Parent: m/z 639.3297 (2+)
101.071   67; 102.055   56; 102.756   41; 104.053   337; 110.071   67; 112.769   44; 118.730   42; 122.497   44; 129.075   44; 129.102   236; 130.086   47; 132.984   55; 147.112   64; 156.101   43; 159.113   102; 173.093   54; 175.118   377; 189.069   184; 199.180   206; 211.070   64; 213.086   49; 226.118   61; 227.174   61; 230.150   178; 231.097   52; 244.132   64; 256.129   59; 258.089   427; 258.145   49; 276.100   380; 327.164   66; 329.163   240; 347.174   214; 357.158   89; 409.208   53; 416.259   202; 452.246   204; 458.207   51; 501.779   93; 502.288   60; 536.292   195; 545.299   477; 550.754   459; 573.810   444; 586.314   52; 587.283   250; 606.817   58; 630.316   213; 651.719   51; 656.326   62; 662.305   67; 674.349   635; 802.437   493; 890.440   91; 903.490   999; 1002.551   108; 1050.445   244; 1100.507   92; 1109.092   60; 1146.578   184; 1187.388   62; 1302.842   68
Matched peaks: 175.118 is y1, 416.259 is y3, 545.299 is y4, 674.349 is y5, 802.437 is y6, 903.490 is y7, 452.246 is y7(2+), 1002.551 is y8, 501.779 is y8(2+), 573.810 is y10(2+), 189.069 is b2, 276.100 is b3, 656.326 is y5-H2O, 329.163 is y5-NH3(2+), 536.292 is y9-H2O(2+), 258.089 is b3-H2O, 357.158 is b4-H2O, 458.207 is b5-H2O, 587.283 is b6-NH3, 630.316 is precursor-H2O(2+), 230.150 is int. TK, 258.145 is int. KE, 101.071 is Imm-Q, 102.055 is Imm-E, 104.053 is Imm-M
Interpretation: MGSVTKEELQR
Confidence: 0.99
Runners-up: none
Modified residues: none
Molecular formula: C52H92N16O19S
Calculated mass: 1276.6445 Da
Matched intensity: 67%
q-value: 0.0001
Protein: Putative peptidase M16, alpha subunit (TGGT1_202680, A0A125YN38)
Location: 462-472
Species: Toxoplasma gondii
Precursor neutral mass: 1276.645 Da
Residues the ladder does not order: L9-Q10

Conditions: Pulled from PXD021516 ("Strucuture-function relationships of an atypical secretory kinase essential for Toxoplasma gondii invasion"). This sample is of Toxoplasma gondii GT1 origin. Toxoplasma gondii tachyzoites with the rhoptry kinase RON13 knocked down were compared with parental parasites. RON4 was immunoprecipitated and analysed by mass spectrometry to study the RON complex. The study aims to show how RON13 affects phosphorylation and invasion. Digest: trypsin. Acquired on Q Exactive Plus.